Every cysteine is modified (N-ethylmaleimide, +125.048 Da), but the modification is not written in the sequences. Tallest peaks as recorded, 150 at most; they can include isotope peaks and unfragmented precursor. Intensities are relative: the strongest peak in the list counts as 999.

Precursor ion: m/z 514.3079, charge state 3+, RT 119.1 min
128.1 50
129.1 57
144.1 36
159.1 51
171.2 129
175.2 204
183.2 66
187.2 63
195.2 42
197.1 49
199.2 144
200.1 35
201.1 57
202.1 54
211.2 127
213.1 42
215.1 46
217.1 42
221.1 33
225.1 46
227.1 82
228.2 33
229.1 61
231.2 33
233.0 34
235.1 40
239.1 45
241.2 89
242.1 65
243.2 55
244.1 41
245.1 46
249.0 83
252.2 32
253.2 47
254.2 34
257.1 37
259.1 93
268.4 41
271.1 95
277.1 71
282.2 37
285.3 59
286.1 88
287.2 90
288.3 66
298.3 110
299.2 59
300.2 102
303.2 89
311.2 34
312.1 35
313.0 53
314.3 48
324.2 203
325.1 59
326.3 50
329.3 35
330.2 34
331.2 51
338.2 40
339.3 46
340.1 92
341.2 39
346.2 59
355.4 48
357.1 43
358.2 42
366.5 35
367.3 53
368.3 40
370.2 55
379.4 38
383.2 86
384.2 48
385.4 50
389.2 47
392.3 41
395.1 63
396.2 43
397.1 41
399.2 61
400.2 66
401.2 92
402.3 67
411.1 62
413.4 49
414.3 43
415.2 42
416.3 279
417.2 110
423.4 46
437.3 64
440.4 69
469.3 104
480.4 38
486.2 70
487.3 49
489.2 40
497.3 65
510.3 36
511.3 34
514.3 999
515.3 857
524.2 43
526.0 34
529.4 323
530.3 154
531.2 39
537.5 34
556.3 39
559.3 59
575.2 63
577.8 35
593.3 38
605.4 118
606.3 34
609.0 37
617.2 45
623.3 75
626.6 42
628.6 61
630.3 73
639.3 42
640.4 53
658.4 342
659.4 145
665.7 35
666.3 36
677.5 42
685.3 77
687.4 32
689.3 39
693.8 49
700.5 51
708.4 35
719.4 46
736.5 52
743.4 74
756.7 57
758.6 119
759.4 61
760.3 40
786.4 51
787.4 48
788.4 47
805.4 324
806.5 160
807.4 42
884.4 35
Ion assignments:
y1	175.2
y2	303.2
y3	416.3
y4	529.4
y5	658.4
y6	805.4
b2	300.2
b3 2+	199.2
b4	510.3
b5	623.3
b6	736.5
b5-H2O	605.4
a1	144.1
y3 M+1	417.2
y4 M+1	530.3
y5 M+1	659.4
y6 M+1	806.5
Ranking: {"(+42.01)-EKPLLIFEILQR": "75%", "EK(+42.01)PLLIFEILQR": "10%"}
The fragments leave the site open.
Precursor neutral mass: 1539.902 Da

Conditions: The study's record names Homo sapiens and Mus musculus. Sample conditions: extract: in-gel tryptic digest. Proteins were cut into peptides with trypsin. How were the spectra acquired? On Orbitrap Fusion Lumos, using HCD. Fragment tolerance: 0.5 m/z.